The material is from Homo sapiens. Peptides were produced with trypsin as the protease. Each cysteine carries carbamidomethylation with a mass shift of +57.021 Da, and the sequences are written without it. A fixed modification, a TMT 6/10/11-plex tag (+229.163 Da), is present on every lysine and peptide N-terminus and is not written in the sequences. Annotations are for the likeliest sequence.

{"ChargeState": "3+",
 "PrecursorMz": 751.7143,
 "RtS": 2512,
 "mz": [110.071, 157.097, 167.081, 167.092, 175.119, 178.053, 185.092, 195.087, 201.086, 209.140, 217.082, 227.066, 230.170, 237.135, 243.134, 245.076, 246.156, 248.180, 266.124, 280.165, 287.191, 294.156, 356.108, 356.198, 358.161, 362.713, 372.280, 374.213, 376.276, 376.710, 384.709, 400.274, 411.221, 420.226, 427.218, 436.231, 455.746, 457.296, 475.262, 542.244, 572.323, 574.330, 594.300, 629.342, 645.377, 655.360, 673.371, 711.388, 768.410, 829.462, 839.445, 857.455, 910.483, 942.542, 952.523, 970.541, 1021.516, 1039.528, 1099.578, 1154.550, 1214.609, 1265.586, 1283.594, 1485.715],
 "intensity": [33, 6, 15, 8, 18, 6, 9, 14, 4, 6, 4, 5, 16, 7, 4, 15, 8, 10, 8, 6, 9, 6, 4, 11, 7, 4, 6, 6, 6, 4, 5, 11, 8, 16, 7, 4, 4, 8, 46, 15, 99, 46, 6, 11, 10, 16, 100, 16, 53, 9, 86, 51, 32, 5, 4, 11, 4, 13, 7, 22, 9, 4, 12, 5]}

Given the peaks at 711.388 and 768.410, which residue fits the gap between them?
The gap is 57.022, which matches glycine (G), residue mass 57.021.

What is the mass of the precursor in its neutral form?
2252.121 Da, obtained as 3 × (m/z − 1.00728).

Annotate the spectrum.
175.12 [y1+]; 246.16 [y2+]; 374.21 [y3+]; 475.26 [y4+]; 574.33 [y5+]; 711.39 [y6+]; 356.20 [y6++]; 768.41 [y7+]; 384.71 [y7++]; 839.45 [y8+]; 420.23 [y8++]; 910.48 [y9+]; 455.75 [y9++]; 1039.53 [y10+]; 1154.55 [y11+]; 1283.59 [y12+]; 287.19 [b1+]; 400.27 [b2+]; 457.30 [b3+]; 572.32 [b4+]; 673.37 [b5+]; 857.46 [b7+]; 970.54 [b8+]; 1099.58 [b9+]; 1214.61 [b10+]; 1485.72 [b13+]; 411.22 [y8-H2O++]; 1021.52 [y10-H2O+]; 1265.59 [y12-H2O+]; 655.36 [b5-H2O+]; 952.52 [b8-H2O+]; 372.28 [a2+]; 645.38 [a5+]; 829.46 [a7+]; 942.54 [a8+]; 157.10 [int PS-CO]; 167.08 [int PS-H2O]; 167.09 [int GH-CO]; 185.09 [int PS]; 195.09 [int GH]; 201.09 [int EA]; 209.14 [int HV-CO]; 217.08 [int DT]; 227.07 [int ED-H2O]; 237.14 [int HV]; 243.13 [int LE]; 245.08 [int ED]; 266.12 [int AGH]; 294.16 [int GHV]; 358.16 [int LED]; 427.22 [int PSLE]; 542.24 [int PSLED]; 110.07 [imm H]; 230.17 [intact tag]

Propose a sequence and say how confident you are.
GIGDTPSLEDEAAGHVTQAR, probability 99%

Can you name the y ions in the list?
y1, y2, y3, y4, y5, y6, y7, y8, y9, y10, y11 and y12.